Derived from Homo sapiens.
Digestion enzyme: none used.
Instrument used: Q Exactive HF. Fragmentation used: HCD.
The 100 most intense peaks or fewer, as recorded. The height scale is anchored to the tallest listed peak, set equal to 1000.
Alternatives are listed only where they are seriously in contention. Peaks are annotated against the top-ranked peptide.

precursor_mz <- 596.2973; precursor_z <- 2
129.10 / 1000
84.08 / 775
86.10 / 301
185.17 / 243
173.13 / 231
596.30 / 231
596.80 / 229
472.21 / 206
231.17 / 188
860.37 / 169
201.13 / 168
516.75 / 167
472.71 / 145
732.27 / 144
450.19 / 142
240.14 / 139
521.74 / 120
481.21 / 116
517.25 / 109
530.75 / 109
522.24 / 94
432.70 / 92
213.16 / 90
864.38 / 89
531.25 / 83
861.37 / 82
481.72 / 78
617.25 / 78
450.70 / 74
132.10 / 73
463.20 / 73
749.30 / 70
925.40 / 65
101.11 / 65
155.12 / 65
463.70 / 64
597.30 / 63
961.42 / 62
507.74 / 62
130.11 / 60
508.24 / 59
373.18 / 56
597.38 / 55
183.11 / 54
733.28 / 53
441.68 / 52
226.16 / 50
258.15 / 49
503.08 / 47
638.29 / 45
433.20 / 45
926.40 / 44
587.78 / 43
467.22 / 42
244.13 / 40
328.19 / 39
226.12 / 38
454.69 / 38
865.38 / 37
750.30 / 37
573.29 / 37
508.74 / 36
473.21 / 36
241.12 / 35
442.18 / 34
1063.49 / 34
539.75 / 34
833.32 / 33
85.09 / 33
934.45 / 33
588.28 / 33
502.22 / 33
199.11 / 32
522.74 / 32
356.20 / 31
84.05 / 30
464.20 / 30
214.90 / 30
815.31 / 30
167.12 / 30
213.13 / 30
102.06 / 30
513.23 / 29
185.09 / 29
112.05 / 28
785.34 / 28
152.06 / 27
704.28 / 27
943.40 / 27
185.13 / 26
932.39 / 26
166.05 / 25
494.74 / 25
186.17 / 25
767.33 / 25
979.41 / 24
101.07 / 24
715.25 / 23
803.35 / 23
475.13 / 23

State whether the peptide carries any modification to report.
Negative.

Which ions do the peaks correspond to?
y1 = 132.10, y2 = 231.17, y8 = 934.45, y9 = 1063.49, b2 = 258.15, b3 = 373.18, b4 = 502.22, b5 = 617.25, b6 = 732.27, b7 = 860.37, b8 = 961.42, b8^2 = 481.21, b9^2 = 530.75, y2-H2O = 213.16, b2-H2O = 240.14, b2-NH3 = 241.12, b6-NH3 = 715.25, b8-H2O = 943.40, b8-H2O^2 = 472.21, b9-H2O^2 = 521.74, a1 = 101.11, a6 = 704.28, precursor-NH3^2 = 587.78, precursor^2 = 596.30, int. DEDD = 475.13, imm. E-H2O = 84.05, imm. K-NH3 = 84.08, imm. L/I = 86.10, imm. E = 102.06, imm. K-NH3 isotope = 85.09, b8-H2O^2 isotope = 472.71, b8-H2O^2 2nd isotope = 473.21, b8^2 isotope = 481.72, b9-H2O^2 isotope = 522.24, b9-H2O^2 2nd isotope = 522.74, b9^2 isotope = 531.25, precursor-NH3^2 isotope = 588.28, precursor^2 isotope = 596.80, precursor^2 2nd isotope = 597.30, b6 isotope = 733.28, b7 isotope = 861.37

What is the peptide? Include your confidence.
KEDEDDKTVL
Assignment confidence: 0.99

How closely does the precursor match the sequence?
By calculation the m/z is 596.2906, which means an error of +11.2 ppm.

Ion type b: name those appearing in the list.
b2, b3, b4, b5, b6, b7, b8 and b9.

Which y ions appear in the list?
y1, y2, y8 and y9.

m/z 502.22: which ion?
Assignment for m/z 502.22: b4, i.e. the first 4 residues (KEDE), charge 1+.